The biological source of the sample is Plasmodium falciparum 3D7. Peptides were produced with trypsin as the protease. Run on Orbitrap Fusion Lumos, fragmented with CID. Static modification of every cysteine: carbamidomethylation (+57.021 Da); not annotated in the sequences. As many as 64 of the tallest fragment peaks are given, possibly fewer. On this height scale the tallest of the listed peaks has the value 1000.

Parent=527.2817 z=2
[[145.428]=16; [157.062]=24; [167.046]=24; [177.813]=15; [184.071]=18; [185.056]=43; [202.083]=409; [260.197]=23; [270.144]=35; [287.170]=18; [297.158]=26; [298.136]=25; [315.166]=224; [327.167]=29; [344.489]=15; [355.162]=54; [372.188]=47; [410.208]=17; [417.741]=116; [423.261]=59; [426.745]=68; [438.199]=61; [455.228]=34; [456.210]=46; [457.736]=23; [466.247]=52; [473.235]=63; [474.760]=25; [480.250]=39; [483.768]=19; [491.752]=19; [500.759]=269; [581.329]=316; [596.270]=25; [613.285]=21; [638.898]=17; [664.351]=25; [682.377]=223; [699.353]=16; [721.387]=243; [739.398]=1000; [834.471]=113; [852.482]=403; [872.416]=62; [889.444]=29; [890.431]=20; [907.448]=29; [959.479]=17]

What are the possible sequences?
1. SNLGTGTYLK (0.99)

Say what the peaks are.
260.197: y2; 423.261: y3; 581.329: y5; 682.377: y6; 739.398: y7; 852.482: y8; 426.745: y8²⁺; 483.768: y9²⁺; 202.083: b2; 315.166: b3; 372.188: b4; 473.235: b5; 907.448: b9; 721.387: y7-H2O; 834.471: y8-H2O; 417.741: y8-H2O²⁺; 474.760: y9-H2O²⁺; 184.071: b2-H2O; 185.056: b2-NH3; 297.158: b3-H2O; 298.136: b3-NH3; 355.162: b4-NH3; 455.228: b5-H2O; 456.210: b5-NH3; 889.444: b9-H2O; 890.431: b9-NH3; 287.170: a3

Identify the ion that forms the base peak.
m/z 739.398 = y7; the last 7 residues (GTGTYLK), charge 1+.

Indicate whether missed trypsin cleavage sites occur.
Count: 0.

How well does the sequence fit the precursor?
We calculate m/z 527.2824, so the error is -1.3 ppm.